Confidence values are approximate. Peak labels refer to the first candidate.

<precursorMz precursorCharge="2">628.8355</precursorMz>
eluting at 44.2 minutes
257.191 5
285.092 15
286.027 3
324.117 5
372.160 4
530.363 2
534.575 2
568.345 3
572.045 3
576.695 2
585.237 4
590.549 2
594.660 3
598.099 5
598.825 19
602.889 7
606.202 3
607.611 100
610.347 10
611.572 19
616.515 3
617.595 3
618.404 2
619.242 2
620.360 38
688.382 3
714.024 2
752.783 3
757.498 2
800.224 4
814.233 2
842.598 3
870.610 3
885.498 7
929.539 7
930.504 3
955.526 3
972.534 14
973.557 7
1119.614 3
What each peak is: 372.16 b3, 530.36 y4, 885.50 y7, 955.53 y8-NH3, 972.53 y8, 1119.61 y9
Best candidate: HFSPEELKVK(+43.01)
Confidence: very low, 20%
Runners-up: HFSPEELK(+43.01)VK (very low, 15%)
Precursor neutral mass: 1255.656 Da

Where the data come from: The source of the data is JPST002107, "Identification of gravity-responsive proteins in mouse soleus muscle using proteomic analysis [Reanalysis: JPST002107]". Sample organism: Mus musculus. Peptides were produced with trypsin as the protease. Measured on LTQ Orbitrap Elite.